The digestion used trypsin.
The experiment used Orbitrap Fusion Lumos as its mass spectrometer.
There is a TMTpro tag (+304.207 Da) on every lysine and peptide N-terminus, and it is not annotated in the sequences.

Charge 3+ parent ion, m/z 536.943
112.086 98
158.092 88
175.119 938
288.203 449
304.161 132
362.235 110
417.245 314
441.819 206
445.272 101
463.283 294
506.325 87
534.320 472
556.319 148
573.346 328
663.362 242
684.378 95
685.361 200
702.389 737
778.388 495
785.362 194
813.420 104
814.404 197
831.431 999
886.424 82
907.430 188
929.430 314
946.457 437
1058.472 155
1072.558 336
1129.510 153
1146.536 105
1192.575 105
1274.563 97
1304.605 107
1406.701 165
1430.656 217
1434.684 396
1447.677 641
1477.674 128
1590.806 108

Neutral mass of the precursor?
Mass (neutral) 1607.807 Da, computed as (m/z − 1.00728) × 3.

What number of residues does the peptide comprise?
Number of residues: 11.

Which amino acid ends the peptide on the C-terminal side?
Arginine, R.

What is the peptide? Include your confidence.
GTAEDEERLER
Estimated confidence: 99%
Close rivals: none

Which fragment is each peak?
831.431 → y6
175.119 → y1
702.389 → y5
778.388 → b5
534.320 → b3
946.457 → y7
573.346 → y4
417.245 → y3
929.430 → y7-NH3
463.283 → b2
663.362 → b4
685.361 → y5-NH3
814.404 → y6-NH3
907.430 → b6
1058.472 → y8-NH3
1129.510 → y9-NH3
556.319 → y4-NH3
304.161 → y2
362.235 → b1
1146.536 → y9
1192.575 → b8
813.420 → y6-H2O
445.272 → b2-H2O
112.086 → imm(R-NH3)
684.378 → y5-H2O
158.092 → y1-NH3
506.325 → a3

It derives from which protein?
Carnosine N-methyltransferase (Carnmt1, Q80UY1), residues 44 to 54.